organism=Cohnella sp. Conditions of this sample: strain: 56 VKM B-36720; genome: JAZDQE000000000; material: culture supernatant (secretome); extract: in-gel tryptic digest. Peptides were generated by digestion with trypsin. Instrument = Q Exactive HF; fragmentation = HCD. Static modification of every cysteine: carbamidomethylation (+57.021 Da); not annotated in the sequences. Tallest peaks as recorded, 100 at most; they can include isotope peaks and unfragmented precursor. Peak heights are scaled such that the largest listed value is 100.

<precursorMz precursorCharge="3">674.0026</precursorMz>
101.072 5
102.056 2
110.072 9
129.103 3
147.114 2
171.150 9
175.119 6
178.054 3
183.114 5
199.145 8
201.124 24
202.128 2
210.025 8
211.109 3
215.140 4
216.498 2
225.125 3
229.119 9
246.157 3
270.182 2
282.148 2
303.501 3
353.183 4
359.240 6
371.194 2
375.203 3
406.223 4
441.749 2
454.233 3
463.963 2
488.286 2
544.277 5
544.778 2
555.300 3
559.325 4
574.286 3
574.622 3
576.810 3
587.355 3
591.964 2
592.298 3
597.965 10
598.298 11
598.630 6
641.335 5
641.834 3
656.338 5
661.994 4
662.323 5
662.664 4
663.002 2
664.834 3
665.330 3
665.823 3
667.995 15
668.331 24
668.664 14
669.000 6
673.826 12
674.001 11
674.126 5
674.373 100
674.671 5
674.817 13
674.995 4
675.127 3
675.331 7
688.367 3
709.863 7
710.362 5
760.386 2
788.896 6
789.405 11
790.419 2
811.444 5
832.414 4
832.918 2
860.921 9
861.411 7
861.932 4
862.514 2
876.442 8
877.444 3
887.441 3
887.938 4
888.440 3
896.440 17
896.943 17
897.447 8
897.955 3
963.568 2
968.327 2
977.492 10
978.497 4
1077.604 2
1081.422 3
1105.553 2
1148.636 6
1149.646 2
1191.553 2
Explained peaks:
y1 +R: 175.119
y2 +A: 246.157
y3 +L: 359.240
y5 +ID: 587.355
y7 +HS: 811.444
y7 2+: 406.223
y8 2+ +A: 441.749
y10 2+ +LN: 555.300
y12 2+ +GD: 641.335
y13 2+ +H: 709.863
y14 2+ +T: 760.386
y15 2+ +G: 788.896
y16 2+ +S: 832.414
y17 2+ +G: 860.921
y17 3+: 574.286
y18 2+ +A: 896.440
y18 3+: 597.965
b2 +EV: 229.119
b18 2+: 887.938
y18-H2O 2+: 887.441
b2-H2O: 211.109
b3-H2O: 282.148
b13-H2O: 1191.553
a1: 102.056
a2: 201.124
prec-H2O 3+: 667.995
prec-NH3 3+: 668.331
prec 3+: 674.001
imm(H): 110.072
a2 13C: 202.128
y17 3+ 13C: 574.622
y18 3+ 13C: 598.298
y18 3+ 13C2: 598.630
y12 2+ 13C: 641.834
prec-NH3 3+ 13C: 668.664
prec-NH3 3+ 13C2: 669.000
y13 2+ 13C: 710.362
y15 2+ 13C: 789.405
y16 2+ 13C: 832.918
b18 2+ 13C: 888.440
y18 2+ 13C: 896.943
y18 2+ 13C2: 897.447
y18 2+ 13C3: 897.955
Top hit: EVAGSGTHGDLNAHSIDLAR
P(correct): 0.99
PTMs: none
Formula: C83H134N28O31
Calculated monoisotopic mass: 2018.9770 Da
Error: +4.4 ppm
Explained intensity: 47%
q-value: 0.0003
Order not shown by the fragments: E1-V2, G9-D10, L11-N12, H14-S15, I16-D17